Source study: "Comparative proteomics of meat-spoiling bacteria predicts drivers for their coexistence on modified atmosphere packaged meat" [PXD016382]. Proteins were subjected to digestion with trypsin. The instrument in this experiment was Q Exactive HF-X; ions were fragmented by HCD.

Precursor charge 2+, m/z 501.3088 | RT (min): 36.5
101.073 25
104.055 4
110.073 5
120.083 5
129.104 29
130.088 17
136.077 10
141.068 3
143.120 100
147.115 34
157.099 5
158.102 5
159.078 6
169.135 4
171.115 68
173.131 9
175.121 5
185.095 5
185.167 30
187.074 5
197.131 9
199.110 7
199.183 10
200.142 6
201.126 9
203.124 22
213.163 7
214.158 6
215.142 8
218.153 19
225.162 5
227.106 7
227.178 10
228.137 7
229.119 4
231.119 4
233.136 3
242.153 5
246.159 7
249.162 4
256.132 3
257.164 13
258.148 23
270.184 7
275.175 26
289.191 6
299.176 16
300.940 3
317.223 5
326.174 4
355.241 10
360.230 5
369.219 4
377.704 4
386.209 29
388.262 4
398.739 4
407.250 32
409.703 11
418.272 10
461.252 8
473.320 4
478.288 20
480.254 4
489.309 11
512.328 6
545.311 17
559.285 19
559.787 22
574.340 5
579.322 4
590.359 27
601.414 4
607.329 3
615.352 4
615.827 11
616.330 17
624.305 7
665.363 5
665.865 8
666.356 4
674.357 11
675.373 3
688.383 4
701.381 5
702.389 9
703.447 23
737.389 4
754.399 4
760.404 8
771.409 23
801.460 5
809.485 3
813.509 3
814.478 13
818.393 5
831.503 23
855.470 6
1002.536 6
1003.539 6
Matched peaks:
m/z 101.073: imm. Q
m/z 129.104: y1-H2O
m/z 130.088: y1-NH3
m/z 143.120: a2
m/z 147.115: y1
m/z 171.115: b2
m/z 200.142: y2-H2O
m/z 201.126: y2-NH3
m/z 218.153: y2
m/z 299.176: b3
m/z 317.223: y3
m/z 407.250: y8-H2O(2+)
m/z 418.272: y4
m/z 489.309: y5
m/z 590.359: y6
m/z 703.447: y7
m/z 814.478: y8-NH3
m/z 831.503: y8
Assignment: AVQLTATVAK
Chance of being right: 99%
Modified residues: none
Chemical formula: C44H80N12O14
Precursor mass error: +11.3 ppm
Precursor neutral mass: 1000.603 Da
Residues the ladder does not order: A1-V2